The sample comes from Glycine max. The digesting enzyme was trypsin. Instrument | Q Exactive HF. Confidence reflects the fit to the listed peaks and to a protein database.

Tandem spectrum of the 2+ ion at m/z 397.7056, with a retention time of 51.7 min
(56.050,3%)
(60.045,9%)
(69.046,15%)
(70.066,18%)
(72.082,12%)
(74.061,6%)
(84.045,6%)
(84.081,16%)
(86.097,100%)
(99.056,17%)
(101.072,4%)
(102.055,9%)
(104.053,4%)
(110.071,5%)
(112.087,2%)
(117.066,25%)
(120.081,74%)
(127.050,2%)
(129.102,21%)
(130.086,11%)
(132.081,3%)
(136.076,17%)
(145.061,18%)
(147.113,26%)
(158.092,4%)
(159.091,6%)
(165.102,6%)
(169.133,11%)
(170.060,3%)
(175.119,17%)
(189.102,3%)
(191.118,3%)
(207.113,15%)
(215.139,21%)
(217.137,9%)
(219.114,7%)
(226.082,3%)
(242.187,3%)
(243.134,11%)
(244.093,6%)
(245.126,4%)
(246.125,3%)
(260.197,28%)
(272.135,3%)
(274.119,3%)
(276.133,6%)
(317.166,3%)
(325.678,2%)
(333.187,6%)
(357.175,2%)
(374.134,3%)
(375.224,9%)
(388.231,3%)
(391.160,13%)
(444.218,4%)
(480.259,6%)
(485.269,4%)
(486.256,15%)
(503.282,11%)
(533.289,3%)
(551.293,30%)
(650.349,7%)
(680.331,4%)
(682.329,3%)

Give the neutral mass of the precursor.
With 1.00728 as the proton mass, (m/z − 1.00728) × 2 = 793.397 Da.

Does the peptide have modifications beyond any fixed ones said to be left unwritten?
The answer is no.

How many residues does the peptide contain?
Length: 7 residues.

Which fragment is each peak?
147.113 -> y1 +K, 260.197 -> y2 +L, 375.224 -> y3 +D, 503.282 -> y4 +Q, 650.349 -> y5 +F, 325.678 -> y5++, 145.061 -> b2 +GS, 129.102 -> y1-H2O, 130.086 -> y1-NH3, 242.187 -> y2-H2O, 485.269 -> y4-H2O, 486.256 -> y4-NH3, 317.166 -> y5-NH3++, 127.050 -> b2-H2O, 274.119 -> b3-H2O, 117.066 -> a2, 244.093 -> internal QD, 276.133 -> internal FQ, 357.175 -> internal QDL, 391.160 -> internal FQD, 60.045 -> Imm-S, 84.045 -> Imm-Q-NH3, 84.081 -> Imm-K-NH3, 86.097 -> Imm-L/I, 101.072 -> Imm-Q, 120.081 -> Imm-F

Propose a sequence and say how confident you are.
{"GSFQDLK": 0.99}

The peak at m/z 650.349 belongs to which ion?
Peak at m/z 650.349, assigned y5: the last 5 residues (FQDLK), charge 1+.

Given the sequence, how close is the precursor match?
A theoretical m/z of 397.7058 puts the error at -0.5 ppm.